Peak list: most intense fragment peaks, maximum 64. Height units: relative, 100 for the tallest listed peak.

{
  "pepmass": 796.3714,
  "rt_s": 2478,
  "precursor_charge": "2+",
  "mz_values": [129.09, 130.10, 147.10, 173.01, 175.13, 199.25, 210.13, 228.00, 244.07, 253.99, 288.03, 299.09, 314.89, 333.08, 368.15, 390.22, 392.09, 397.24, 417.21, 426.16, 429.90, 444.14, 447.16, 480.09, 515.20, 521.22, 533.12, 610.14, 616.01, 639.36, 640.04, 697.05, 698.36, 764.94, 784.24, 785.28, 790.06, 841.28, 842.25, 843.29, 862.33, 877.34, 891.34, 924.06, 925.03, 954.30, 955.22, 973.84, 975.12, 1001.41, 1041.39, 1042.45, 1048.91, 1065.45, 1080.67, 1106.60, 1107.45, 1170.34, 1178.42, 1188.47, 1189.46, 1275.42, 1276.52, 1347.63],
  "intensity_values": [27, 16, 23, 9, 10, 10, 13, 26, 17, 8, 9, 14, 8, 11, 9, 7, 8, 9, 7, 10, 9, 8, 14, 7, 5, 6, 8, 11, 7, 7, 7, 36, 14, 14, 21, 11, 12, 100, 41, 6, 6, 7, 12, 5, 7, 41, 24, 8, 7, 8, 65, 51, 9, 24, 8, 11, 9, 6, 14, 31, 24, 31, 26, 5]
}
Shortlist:
#1 ASSASFSLGSSYGGASR (confidence 0.99)
PTMs: none; Molecular formula: C66H102N20O26; Monoisotopic mass: 1590.7274 Da; Matched intensity: 62%; Cleavages seen: 11 of 16; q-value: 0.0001; Observed mass: 1590.728 Da
Assigned peaks:
| m/z | ion |
|---|---|
| 175.13 | y1 +R |
| 333.08 | y3 +AS |
| 390.22 | y4 +G |
| 447.16 | y5 +G |
| 697.05 | y7 +SY |
| 784.24 | y8 +S |
| 841.28 | y9 +G |
| 954.30 | y10 +L |
| 1041.39 | y11 +S |
| 521.22 | y11++ |
| 1188.47 | y12 +F |
| 1275.42 | y13 +S |
| 244.07 | y2-H2O |
| 1170.34 | y12-H2O |
| 228.00 | b3-H2O |
| 299.09 | b4-H2O |
| 533.12 | b6-H2O |
| 877.34 | b10-H2O |
| 610.14 | y6 or a7 |
| 785.28 | y8 isotope |
| 842.25 | y9 isotope |
| 955.22 | y10 isotope |
| 1042.45 | y11 isotope |
| 1189.46 | y12 isotope |
| 1276.52 | y13 isotope |

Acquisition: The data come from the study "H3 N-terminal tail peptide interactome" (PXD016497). The sample was sourced from Xenopus laevis. Conditions of this sample: material: egg extract; extract: biotinylated H3.3 N-terminal tail peptide pull-down, streptavidin beads. The proteins were cleaved with trypsin. Acquired on Orbitrap Fusion with HCD. Fragment m/z values are accurate only to about 0.5.